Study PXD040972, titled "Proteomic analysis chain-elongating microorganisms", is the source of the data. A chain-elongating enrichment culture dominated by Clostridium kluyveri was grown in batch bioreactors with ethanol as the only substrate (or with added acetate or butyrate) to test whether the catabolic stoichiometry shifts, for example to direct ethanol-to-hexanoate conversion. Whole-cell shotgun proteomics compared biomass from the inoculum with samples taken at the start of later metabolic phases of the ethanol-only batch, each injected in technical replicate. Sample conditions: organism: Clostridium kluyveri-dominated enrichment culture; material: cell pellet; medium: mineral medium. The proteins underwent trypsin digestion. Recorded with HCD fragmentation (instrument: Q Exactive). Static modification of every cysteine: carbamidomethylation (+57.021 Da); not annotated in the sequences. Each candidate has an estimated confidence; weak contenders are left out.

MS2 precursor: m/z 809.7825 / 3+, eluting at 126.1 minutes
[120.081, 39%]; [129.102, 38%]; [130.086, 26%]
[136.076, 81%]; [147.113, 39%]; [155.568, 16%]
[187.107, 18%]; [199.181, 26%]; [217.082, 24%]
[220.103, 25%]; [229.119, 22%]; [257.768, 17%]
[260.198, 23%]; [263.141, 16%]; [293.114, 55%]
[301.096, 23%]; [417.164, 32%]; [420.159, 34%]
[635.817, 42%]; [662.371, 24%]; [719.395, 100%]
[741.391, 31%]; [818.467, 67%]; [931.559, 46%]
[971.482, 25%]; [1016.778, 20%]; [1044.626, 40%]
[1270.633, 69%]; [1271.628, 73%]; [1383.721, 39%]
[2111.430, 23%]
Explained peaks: y1 (147.11); y2 (260.20); y6 (662.37); y7 (719.40); y8 (818.47); y9 (931.56); y10 (1044.63); b4 (417.16); b9 (971.48); b12 (1270.63); b12²⁺ (635.82); b13 (1383.72); y1-H2O (129.10); y1-NH3 (130.09); int. SV (187.11); int. SE (217.08); int. DI (229.12); b12 isotope (1271.63)
Peptide matches: {"ASEEIIRDGIADIILVGSESVIK": "90%"}
PTMs: none
Theoretical neutral mass: 2426.3268 Da
Error: -0.5 ppm
Backbone bonds with an ion: 10 of 22
Precursor neutral mass: 2426.326 Da